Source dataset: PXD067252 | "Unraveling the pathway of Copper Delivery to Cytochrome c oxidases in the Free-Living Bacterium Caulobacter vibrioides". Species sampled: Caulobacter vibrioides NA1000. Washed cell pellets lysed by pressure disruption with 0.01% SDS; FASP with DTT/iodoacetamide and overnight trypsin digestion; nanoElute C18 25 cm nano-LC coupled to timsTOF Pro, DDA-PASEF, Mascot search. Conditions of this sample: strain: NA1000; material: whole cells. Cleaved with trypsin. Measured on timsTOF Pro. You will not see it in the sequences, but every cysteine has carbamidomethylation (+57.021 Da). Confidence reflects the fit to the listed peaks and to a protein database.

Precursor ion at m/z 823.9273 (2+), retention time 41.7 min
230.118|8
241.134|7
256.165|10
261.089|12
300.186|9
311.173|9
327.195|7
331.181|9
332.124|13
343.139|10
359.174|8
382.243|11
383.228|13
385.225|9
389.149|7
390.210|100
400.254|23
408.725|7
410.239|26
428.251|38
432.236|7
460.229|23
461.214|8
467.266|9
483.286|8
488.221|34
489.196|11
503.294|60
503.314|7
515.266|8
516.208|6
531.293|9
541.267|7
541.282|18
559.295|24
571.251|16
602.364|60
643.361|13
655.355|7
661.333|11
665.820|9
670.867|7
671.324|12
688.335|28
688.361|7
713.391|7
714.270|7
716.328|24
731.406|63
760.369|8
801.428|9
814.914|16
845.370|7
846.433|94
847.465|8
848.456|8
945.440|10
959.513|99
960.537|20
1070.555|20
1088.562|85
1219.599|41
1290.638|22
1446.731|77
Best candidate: TVVGAMELDEVLSQR - secure, 99%
Precursor mass error: +3.4 ppm
Bond coverage: 10 of 14
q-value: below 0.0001
Species: Caulobacter vibrioides
Neutral mass: 1645.840 Da
Identified fragments:
256.165 int(VVG)
261.089 int(ME)
359.174 int(VGAM)
389.149 int(GAME)
390.210 y3
400.254 a5
410.239 b5-H2O
428.251 b5
503.294 y4
541.282 b6-H2O
559.295 b6
602.364 y5
665.820 y12-NH3^2
688.335 b7
713.391 y6-H2O
731.406 y6
814.914 precursor-H2O^2
846.433 y7
959.513 y8
1070.555 y9-H2O
1088.562 y9
1219.599 y10
1290.638 y11
1446.731 y13